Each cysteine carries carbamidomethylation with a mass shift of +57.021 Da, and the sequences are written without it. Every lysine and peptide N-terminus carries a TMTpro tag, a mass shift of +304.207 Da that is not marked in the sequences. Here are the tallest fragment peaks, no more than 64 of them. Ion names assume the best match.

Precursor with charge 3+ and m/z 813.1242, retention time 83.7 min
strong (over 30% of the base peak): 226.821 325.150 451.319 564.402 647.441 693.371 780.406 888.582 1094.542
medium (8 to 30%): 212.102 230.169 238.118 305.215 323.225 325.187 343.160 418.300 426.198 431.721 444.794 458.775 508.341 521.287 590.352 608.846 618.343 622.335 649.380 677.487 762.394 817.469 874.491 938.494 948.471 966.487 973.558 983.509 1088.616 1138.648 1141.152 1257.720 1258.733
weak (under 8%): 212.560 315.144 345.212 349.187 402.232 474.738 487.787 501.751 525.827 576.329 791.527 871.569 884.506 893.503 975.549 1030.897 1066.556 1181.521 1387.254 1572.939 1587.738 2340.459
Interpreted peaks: y1 at 451.319, y2 at 564.402, y3 at 677.487, y4 at 791.527, y5 at 888.582, y5++ at 444.794, b2 at 521.287, b3 at 622.335, b4 at 693.371, b5 at 780.406, b6 at 966.487, b7 at 1094.542, b5-H2O at 762.394, b6-H2O at 948.471, a6 at 938.494, int PN at 212.102, int WQ at 315.144, int IPN at 325.187, int PSAS at 343.160, tag ion at 305.215
Peptide: SETASWQPSASIPNLLK - high
Mods: only the fixed ones; Molecular formula: C97[13C]14H179N23[15N]4O33; Calculated monoisotopic mass: 2436.3510 Da; Mass error: -0.1 ppm; Cleavages seen: 11 of 16; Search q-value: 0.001; Neutral mass: 2436.351 Da; Order not fixed by the main ion series: S1-E2, P8-I12

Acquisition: The protease used was trypsin. Mass spectrometer used: Orbitrap Fusion Lumos.